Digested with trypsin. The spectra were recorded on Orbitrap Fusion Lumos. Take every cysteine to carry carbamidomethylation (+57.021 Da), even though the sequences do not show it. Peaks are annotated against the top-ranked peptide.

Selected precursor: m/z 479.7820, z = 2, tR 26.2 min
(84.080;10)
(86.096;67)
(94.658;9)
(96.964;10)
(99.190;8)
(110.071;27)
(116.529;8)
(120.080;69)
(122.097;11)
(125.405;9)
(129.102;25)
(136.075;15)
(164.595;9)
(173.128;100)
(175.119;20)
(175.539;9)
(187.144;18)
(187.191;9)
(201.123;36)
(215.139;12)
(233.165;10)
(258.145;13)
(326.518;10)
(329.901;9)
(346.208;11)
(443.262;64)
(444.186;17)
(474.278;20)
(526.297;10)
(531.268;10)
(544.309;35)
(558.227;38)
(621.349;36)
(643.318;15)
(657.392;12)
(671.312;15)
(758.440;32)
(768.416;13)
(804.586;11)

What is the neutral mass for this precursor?
957.549 Da, i.e. (m/z − 1.00728) × 2.

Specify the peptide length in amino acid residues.
Residue count: 9.

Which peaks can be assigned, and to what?
- K-17 immonium, 84.080
- L/I immonium, 86.096
- y1-18, 129.102
- a2, 173.128
- int(LT-28), 187.144
- b2, 201.123
- int(LT), 215.139
- y2-17, 258.145
- y3, 346.208
- y4, 443.262
- y5-18, 526.297
- y5, 544.309
- y6, 657.392
- y7, 758.440

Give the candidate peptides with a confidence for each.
{"SLTITPAQK": "99%"}
Probable co-eluting peptide: RDGDNIFFGNKR/3 at m/z 480.24, with y1 175.119, b4 444.186, y4 474.278, b5 558.227, y5 621.349, b6 671.312, y6 768.416